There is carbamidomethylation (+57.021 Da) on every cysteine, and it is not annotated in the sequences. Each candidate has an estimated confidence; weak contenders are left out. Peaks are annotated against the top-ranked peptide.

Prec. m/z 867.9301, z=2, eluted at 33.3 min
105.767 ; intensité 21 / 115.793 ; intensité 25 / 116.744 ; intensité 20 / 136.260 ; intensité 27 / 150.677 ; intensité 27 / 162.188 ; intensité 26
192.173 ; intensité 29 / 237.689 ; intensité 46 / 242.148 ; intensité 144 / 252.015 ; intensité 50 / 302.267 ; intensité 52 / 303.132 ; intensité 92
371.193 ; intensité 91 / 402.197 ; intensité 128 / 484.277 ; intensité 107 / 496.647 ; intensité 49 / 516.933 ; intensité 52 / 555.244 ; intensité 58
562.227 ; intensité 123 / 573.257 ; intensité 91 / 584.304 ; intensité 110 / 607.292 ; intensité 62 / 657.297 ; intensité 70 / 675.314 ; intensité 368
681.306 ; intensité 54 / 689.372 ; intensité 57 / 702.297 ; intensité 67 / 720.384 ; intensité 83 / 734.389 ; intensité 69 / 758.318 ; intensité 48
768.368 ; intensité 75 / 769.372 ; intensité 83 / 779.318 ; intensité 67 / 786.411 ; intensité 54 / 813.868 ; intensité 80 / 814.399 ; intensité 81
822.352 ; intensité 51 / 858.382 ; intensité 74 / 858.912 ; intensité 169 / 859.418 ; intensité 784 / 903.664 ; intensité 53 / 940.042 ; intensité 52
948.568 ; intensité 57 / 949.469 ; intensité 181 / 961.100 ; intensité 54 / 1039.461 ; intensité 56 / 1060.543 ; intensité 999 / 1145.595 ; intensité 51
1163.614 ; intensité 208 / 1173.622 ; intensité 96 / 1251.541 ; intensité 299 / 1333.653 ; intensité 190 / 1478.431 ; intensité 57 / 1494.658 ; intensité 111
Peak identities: y6 734.389; y9 1060.543; y10 1173.622; y11 1333.653; b3 303.132; b4 402.197; b5 562.227; b6 675.314; b6-18 657.297; precursor-18(2+) 858.912; precursor-17(2+) 859.418; internal LQ 242.148
Candidates:
* SSQVCIPQTSCVLQK: probable
Calculated monoisotopic mass: 1733.8440 Da; Precursor error: +0.9 ppm; Explained intensity: 52%; Bonds covered: 5 of 14; Order not shown by the fragments: S1-Q3, P7-T9, S10-K15

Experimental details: Conditions of this sample: run type: standard. Fragmentation = HCD. The sample consists of synthetic peptides.